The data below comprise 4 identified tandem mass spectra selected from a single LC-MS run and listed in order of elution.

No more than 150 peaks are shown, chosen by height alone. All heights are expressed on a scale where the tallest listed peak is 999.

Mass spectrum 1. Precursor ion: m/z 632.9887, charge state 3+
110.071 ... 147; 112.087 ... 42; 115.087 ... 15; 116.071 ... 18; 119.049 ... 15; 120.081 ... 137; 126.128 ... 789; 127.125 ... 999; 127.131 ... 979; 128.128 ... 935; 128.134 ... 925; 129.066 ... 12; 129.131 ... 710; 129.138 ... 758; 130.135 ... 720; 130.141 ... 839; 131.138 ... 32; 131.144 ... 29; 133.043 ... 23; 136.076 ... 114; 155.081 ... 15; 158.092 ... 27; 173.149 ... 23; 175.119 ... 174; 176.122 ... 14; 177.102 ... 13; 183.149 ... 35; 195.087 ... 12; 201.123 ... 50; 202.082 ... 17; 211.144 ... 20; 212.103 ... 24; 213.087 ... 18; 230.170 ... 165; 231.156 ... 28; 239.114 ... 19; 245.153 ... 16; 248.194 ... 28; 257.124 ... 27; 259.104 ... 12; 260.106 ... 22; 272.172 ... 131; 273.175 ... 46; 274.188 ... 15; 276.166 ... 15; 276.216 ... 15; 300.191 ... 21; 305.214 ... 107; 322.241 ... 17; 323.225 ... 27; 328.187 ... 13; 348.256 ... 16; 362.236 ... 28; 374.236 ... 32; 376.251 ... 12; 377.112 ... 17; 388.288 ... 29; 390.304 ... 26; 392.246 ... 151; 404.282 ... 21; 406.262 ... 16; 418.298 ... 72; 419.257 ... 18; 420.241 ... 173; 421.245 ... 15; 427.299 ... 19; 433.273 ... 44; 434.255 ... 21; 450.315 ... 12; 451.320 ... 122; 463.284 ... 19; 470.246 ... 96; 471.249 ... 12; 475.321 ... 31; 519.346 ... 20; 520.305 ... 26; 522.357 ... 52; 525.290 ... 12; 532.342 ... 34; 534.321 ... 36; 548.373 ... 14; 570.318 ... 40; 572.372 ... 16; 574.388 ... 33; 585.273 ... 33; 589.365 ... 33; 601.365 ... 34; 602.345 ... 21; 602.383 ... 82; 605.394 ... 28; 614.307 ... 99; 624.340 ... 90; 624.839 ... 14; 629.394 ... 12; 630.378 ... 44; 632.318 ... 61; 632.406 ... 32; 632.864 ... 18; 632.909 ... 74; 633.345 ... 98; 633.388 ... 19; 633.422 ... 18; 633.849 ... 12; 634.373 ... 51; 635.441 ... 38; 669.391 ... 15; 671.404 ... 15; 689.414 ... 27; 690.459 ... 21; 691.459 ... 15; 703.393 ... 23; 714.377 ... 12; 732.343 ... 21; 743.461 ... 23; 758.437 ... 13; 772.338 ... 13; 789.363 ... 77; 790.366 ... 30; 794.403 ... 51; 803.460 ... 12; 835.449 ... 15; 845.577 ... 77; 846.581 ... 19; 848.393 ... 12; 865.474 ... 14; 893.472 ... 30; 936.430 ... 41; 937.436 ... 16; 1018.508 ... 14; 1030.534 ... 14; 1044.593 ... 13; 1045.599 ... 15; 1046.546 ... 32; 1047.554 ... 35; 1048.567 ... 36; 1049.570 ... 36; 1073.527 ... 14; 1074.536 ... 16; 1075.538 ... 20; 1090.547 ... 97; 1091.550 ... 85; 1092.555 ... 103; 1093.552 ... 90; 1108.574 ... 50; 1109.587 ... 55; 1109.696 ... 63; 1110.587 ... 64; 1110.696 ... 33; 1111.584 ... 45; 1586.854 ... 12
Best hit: (tmtpro)-SPISNGTFGFDGHTR (99%)
PTMs: a TMTpro tag on the N-terminus | Share of listed intensity explained: 69% | Cleavages seen: 11 of 14 | Measured neutral mass: 1895.944 Da
Marked peaks: y1 175.119; y2 276.166; y4 470.246; y5 585.273; y6 732.343; y7 789.363; y8 936.430; b1 392.246; b3 602.383; b4 689.414; b5 803.460; y1-17 158.092; y7-17 772.338; b4-18 671.404; a3 574.388; internal-SNG 259.104; imm H 110.071; imm R-17 112.087; imm F 120.081; intact tag 305.214; tag reporter 126.128; tag reporter 127.125; tag reporter 127.131; tag reporter 128.128; tag reporter 128.134; tag reporter 129.131; tag reporter 129.138; tag reporter 130.135; tag reporter 130.141; tag reporter 131.138; tag reporter 131.144; y1 M+1 176.122; y4 M+1 471.249; y7 M+1 790.366; y8 M+1 937.436

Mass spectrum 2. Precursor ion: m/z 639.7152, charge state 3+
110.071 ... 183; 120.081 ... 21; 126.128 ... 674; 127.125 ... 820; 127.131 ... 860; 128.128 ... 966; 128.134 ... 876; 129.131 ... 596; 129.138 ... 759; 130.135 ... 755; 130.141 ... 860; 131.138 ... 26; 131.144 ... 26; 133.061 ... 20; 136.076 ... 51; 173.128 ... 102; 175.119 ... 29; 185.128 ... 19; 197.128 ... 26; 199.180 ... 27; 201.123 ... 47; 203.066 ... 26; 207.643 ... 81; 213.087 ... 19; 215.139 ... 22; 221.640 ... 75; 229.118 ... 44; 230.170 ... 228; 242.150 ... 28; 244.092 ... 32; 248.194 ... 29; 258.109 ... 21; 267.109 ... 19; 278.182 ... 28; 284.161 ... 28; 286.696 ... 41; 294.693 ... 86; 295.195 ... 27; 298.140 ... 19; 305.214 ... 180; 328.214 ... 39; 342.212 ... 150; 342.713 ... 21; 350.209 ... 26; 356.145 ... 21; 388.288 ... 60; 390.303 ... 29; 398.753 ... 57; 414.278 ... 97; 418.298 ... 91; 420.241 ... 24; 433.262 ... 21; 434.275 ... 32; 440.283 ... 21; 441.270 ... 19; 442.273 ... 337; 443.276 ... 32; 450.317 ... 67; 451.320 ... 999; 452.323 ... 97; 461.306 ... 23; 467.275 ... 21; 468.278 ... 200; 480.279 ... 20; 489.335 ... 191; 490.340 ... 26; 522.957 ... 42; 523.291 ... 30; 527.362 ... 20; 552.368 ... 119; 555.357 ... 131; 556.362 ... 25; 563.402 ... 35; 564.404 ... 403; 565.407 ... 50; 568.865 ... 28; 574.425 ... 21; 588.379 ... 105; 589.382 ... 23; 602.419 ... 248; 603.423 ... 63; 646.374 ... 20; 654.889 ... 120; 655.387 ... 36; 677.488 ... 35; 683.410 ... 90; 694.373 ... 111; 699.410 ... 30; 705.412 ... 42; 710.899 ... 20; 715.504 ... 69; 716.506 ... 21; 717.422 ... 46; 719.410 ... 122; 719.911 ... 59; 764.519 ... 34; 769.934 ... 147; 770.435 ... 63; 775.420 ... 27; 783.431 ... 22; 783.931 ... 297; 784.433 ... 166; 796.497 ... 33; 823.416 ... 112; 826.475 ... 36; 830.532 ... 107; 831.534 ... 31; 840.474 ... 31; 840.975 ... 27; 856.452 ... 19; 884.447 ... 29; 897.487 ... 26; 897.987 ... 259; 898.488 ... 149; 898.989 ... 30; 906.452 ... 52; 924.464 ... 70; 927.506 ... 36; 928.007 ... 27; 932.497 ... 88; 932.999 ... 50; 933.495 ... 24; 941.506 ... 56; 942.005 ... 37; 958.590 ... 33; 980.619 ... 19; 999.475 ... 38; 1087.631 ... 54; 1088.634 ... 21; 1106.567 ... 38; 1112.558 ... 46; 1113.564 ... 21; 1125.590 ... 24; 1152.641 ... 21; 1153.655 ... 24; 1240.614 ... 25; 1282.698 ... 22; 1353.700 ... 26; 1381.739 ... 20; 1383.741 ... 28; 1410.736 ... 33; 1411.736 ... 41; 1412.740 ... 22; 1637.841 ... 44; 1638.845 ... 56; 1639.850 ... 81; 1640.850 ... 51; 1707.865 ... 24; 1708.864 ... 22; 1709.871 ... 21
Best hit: (tmtpro)-LAILDQELEHK(tmtpro) (99%)
PTMs: a TMTpro tag on the N-terminus and a TMTpro tag on K11 | Share of listed intensity explained: 61% | Cleavages seen: 10 of 10 | Measured neutral mass: 1916.124 Da
Marked peaks: y1 451.320; y2 588.379; y2^2 294.693; y3 717.422; y5^2 480.279; b1 418.298; b2 489.335; b3 602.419; b4 715.504; b5 830.532; b6 958.590; b7 1087.631; y3-18 699.410; y3-18^2 350.209; a1 390.303; a3 574.425; imm H 110.071; intact tag 305.214; tag reporter 126.128; tag reporter 127.125; tag reporter 127.131; tag reporter 128.128; tag reporter 128.134; tag reporter 129.131; tag reporter 129.138; tag reporter 130.135; tag reporter 130.141; tag reporter 131.138; tag reporter 131.144; y2^2 M+1 295.195; y1 M+1 452.323; b2 M+1 490.340; y2 M+1 589.382; b3 M+1 603.423; b4 M+1 716.506; b5 M+1 831.534; b7 M+1 1088.634
Another precursor seems to contribute: (tmtpro)-HLQLAIRGDEELDSLIK(tmtpro) (4+), giving b2 555.357; y2 564.404; y3 677.488; y4 764.519; b4 796.497; b6 980.619

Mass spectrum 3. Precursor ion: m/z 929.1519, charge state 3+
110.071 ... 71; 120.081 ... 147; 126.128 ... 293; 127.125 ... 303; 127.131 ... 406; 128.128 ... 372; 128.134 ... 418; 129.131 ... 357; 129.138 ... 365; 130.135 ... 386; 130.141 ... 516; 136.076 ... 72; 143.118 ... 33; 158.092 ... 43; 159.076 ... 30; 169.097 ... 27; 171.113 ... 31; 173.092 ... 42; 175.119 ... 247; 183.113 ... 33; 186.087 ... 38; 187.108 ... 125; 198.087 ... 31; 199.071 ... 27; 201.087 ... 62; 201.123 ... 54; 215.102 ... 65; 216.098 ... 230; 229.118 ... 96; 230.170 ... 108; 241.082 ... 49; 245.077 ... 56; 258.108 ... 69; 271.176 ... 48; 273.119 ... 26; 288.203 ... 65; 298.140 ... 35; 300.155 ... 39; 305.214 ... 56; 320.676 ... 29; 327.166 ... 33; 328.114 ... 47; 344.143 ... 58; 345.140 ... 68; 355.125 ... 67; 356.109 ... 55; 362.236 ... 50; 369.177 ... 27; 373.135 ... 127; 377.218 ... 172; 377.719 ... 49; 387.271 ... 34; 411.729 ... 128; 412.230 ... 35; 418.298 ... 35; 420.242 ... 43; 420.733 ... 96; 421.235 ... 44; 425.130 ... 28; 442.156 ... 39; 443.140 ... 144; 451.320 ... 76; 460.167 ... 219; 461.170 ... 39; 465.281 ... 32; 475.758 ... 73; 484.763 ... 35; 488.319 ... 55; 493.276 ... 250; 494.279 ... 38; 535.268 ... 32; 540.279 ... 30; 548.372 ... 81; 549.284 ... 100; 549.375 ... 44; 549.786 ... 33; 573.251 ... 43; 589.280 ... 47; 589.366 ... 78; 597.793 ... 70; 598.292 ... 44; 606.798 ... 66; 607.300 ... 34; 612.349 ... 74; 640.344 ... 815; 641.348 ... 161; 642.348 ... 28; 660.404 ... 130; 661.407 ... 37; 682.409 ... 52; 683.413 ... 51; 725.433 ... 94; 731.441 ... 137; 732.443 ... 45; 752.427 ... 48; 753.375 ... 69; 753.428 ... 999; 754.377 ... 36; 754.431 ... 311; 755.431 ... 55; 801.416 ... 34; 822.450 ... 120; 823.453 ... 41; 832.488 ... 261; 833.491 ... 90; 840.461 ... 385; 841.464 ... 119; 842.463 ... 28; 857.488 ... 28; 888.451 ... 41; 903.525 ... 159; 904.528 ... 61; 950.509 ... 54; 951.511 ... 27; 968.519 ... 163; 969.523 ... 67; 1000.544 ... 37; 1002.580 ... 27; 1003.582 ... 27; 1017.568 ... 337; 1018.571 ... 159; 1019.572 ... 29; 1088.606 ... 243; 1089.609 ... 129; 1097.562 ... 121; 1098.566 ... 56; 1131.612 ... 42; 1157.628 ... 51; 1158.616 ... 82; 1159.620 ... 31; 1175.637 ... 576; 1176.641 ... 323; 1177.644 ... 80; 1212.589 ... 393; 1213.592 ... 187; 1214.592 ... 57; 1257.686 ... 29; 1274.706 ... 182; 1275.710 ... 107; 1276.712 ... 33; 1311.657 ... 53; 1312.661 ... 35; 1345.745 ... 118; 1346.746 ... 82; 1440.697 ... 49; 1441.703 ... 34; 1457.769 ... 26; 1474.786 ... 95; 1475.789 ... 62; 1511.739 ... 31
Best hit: (tmtpro)-GMFLSQEDVEAVSANATAATTVLR (99%)
PTMs: a TMTpro tag on the N-terminus | Share of listed intensity explained: 85% | Cleavages seen: 23 of 23 | Measured neutral mass: 2784.434 Da
Marked peaks: y1 175.119; y2 288.203; y3 387.271; y4 488.319; y5 589.366; y6 660.404; y7 731.441; y8 832.488; y9 903.525; y10 1017.568; y11 1088.606; y12 1175.637; y13 1274.706; y14 1345.745; y15 1474.786; b1 362.236; b2 493.276; b3 640.344; b4 753.428; b5 840.461; b6 968.519; b7 1097.562; b8 1212.589; b9 1311.657; b10 1440.697; b11 1511.739; y1-17 158.092; y2-17 271.176; y10-17 1000.544; y12-18 1157.628; y12-17 1158.616; y13-17 1257.686; y15-17 1457.769; b5-18 822.450; b6-18 950.509; a2 465.281; a3 612.349; a4 725.433; internal-AV-28 143.118; internal-SA 159.076; internal-VS-18 169.097; internal-AV 171.113; internal-AT 173.092; internal-LS-18 183.113; internal-AN 186.087; internal-VS 187.108; internal-SQ-18 198.087; internal-EA 201.087; internal-LS 201.123; internal-DV 215.102; internal-SQ 216.098; internal-VE 229.118; internal-ED 245.077; internal-QE 258.108; internal-SAN 273.119; internal-VEA 300.155; internal-EDV 344.143; internal-SQE 345.140; internal-QED-18 355.125; internal-QED 373.135; internal-SQED 460.167; imm F 120.081; intact tag 305.214; tag reporter 126.128; tag reporter 127.125; tag reporter 127.131; tag reporter 128.128; tag reporter 128.134; tag reporter 129.131; tag reporter 129.138; tag reporter 130.135; tag reporter 130.141; internal-SQED M+1 461.170; b2 M+1 494.279; b3 M+1 641.348; b3 M+2 642.348; y6 M+1 661.407; y7 M+1 732.443; b4 M+1 754.431; b4 M+2 755.431; b5-18 M+1 823.453; y8 M+1 833.491; b5 M+1 841.464; b5 M+2 842.463; y9 M+1 904.528; b6-18 M+1 951.511; b6 M+1 969.523; y10 M+1 1018.571; y10 M+2 1019.572; y11 M+1 1089.609; b7 M+1 1098.566; y12-17 M+1 1159.620; y12 M+1 1176.641; y12 M+2 1177.644; b8 M+1 1213.592; b8 M+2 1214.592; y13 M+1 1275.710; y13 M+2 1276.712; b9 M+1 1312.661; y14 M+1 1346.746; b10 M+1 1441.703; y15 M+1 1475.789

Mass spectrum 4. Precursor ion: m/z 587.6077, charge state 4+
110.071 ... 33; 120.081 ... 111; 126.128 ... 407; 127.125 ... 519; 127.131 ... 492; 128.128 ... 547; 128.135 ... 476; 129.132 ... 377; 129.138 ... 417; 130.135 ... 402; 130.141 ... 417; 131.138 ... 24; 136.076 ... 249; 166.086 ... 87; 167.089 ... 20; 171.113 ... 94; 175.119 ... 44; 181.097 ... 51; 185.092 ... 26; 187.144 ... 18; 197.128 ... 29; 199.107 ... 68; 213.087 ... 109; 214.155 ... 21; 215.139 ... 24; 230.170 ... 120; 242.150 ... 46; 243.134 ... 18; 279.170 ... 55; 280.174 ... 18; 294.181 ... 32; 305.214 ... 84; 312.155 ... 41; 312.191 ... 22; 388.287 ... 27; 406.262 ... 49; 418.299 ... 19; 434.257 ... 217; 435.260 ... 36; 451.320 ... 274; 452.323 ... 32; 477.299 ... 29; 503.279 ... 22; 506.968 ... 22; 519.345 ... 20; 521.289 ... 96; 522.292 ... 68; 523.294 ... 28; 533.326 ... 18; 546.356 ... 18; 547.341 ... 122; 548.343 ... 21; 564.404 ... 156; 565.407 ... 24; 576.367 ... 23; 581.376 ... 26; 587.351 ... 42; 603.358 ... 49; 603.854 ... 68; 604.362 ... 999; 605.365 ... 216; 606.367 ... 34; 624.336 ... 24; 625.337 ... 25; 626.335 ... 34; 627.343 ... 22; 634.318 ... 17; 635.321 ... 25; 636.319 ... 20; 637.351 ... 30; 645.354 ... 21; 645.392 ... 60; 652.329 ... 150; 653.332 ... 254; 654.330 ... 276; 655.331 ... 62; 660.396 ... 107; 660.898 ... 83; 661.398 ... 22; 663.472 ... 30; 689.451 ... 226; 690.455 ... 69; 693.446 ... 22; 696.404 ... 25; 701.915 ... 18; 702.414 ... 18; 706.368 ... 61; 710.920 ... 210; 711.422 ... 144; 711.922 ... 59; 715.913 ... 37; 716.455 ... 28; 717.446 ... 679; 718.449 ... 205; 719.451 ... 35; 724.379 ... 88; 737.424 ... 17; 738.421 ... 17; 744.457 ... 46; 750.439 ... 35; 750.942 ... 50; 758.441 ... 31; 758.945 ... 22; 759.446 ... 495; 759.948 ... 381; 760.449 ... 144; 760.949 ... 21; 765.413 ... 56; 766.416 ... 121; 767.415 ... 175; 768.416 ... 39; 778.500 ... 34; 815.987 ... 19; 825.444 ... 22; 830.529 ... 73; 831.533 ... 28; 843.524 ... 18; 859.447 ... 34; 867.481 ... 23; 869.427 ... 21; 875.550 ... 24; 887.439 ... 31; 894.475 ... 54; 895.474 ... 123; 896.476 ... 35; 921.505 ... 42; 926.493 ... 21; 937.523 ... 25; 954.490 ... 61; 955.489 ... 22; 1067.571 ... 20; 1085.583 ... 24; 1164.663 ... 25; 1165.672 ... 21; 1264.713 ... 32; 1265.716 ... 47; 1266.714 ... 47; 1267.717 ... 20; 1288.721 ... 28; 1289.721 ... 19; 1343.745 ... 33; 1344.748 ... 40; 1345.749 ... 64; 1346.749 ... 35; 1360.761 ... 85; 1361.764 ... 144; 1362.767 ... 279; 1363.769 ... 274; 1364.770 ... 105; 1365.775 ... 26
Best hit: (tmtpro)-ELGIIPTIIRDEELK(tmtpro) (99%)
PTMs: a TMTpro tag on the N-terminus and a TMTpro tag on K15 | Share of listed intensity explained: 66% | Cleavages seen: 12 of 14 | Measured neutral mass: 2346.402 Da
Marked peaks: y1 451.320; y2 564.404; y3 693.446; y5 937.523; y7^2 603.854; y8^2 660.396; y9^2 710.920; y10^2 759.446; y11^2 815.987; b1 434.257; b2 547.341; b3 604.362; b4 717.446; b5 830.529; y9-18^2 701.915; y9-17^2 702.414; y10-18^2 750.439; a1 406.262; a2 519.345; a3 576.367; a4 689.451; internal-LG 171.113; internal-PT-18 181.097; internal-TI-28 187.144; internal-TI-18 197.128; internal-PT 199.107; internal-TI 215.139; internal-EL 243.134; internal-IPT-18 294.181; internal-IPT 312.191; internal-PTIIR 581.376; internal-PTIIRD 696.404; intact tag 305.214; tag reporter 126.128; tag reporter 127.125; tag reporter 127.131; tag reporter 128.128; tag reporter 128.135; tag reporter 129.132; tag reporter 129.138; tag reporter 130.135; tag reporter 130.141; tag reporter 131.138; b1 M+1 435.260; y1 M+1 452.323; b2 M+1 548.343; y2 M+1 565.407; b3 M+1 605.365; b3 M+2 606.367; y8^2 M+1 660.898; y8^2 M+2 661.398; a4 M+1 690.455; y9^2 M+1 711.422; y9^2 M+2 711.922; b4 M+1 718.449; b4 M+2 719.451; y10-18^2 M+1 750.942; y10^2 M+1 759.948; y10^2 M+2 760.449; y10^2 M+3 760.949; b5 M+1 831.533
Another precursor seems to contribute: (tmtpro)-SSGTSYPDVLK(tmtpro) (3+), giving b4 637.351; y3 663.472; b5 724.379; y4 778.500; y5 875.550; b6 887.439

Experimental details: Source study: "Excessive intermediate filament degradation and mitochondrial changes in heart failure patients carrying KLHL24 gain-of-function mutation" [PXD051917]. Sample species: Homo sapiens. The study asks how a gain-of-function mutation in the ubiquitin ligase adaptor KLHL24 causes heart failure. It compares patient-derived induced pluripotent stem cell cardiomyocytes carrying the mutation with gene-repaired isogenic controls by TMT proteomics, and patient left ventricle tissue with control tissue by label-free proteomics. Proteolysis was carried out with trypsin. The fragmentation method was HCD, and the measurements were made on Orbitrap Exploris 480.